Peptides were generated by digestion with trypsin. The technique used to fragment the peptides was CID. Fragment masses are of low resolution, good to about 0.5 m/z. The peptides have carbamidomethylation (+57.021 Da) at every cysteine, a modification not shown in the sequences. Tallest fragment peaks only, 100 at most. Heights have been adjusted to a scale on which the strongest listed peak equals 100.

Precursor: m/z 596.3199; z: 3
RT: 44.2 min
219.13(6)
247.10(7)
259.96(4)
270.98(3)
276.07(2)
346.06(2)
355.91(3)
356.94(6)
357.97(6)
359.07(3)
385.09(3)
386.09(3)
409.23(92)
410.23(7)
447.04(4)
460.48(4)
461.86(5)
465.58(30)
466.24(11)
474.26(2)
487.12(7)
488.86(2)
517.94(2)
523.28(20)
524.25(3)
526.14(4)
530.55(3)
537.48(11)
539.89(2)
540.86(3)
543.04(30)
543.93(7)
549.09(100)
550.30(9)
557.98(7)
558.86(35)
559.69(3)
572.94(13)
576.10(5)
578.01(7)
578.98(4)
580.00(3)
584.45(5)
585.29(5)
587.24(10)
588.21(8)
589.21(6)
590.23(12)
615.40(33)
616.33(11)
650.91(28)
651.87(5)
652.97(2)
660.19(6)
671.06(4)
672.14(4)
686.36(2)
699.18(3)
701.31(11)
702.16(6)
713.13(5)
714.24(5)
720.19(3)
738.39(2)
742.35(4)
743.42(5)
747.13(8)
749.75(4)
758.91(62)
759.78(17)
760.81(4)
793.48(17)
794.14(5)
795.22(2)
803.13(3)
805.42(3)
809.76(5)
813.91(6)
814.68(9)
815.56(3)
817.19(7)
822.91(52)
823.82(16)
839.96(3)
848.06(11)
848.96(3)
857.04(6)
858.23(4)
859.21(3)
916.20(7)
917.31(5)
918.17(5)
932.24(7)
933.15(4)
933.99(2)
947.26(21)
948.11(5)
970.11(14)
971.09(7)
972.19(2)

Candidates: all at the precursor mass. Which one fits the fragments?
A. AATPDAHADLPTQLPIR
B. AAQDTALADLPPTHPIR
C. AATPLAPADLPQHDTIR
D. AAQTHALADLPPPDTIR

Option B, AAQDTALADLPPTHPIR. Looking at matched b and y ions, we get 5 for A, 21 for B, 3 for C and 6 for D.

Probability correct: 0.99
Ion assignments: y15³⁺ = 549.09, y7²⁺ = 409.23, y14²⁺ = 758.91, y15²⁺ = 822.91, y10²⁺ = 558.86, y11²⁺ = 615.40, y8²⁺ = 465.58, y12²⁺ = 650.91, y9²⁺ = 523.28, y16³⁺ = 572.94, y13²⁺ = 701.31, b5 = 487.12, b8 = 742.35, b4 = 386.09